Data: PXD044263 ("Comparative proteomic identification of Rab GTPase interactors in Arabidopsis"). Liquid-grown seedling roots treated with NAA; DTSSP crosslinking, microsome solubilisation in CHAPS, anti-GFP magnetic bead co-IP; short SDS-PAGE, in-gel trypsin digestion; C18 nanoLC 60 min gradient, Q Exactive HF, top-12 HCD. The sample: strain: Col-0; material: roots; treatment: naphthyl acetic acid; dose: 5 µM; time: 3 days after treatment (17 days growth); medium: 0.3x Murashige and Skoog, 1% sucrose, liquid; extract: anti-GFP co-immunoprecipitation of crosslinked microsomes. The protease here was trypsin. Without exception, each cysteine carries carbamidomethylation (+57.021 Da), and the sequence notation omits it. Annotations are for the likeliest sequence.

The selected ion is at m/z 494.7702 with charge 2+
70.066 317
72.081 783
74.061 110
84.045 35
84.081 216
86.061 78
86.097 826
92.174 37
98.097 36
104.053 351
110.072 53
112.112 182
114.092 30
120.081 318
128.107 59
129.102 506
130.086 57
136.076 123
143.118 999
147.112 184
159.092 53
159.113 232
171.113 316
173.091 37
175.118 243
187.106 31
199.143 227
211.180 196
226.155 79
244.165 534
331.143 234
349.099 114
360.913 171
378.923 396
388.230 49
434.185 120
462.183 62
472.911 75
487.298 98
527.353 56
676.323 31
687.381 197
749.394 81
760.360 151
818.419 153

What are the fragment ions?
147.11,y1
244.17,y2
527.35,y5
687.38,y6
818.42,y7
171.11,b2
462.18,b4
129.10,y1-H2O
130.09,y1-NH3
226.16,y2-H2O
143.12,a2
434.19,a4
331.14,int CGL
349.10,int MCG
70.07,Imm-P
72.08,Imm-V
84.08,Imm-K-NH3
86.10,Imm-L/I
104.05,Imm-M

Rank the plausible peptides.
AVMCGLLPK
Certainty: 99%

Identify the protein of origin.
Endoglucanase 10 (At1g75680, Q8LCP6), residues 341 to 349 (other genes whose proteins hold it: 1).

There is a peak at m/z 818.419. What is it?
The peak at m/z 818.419 comes from y7, that is, the last 7 residues (MCGLLPK), charge 1+.

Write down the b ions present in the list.
b2 and b4.

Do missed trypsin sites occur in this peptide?
None present.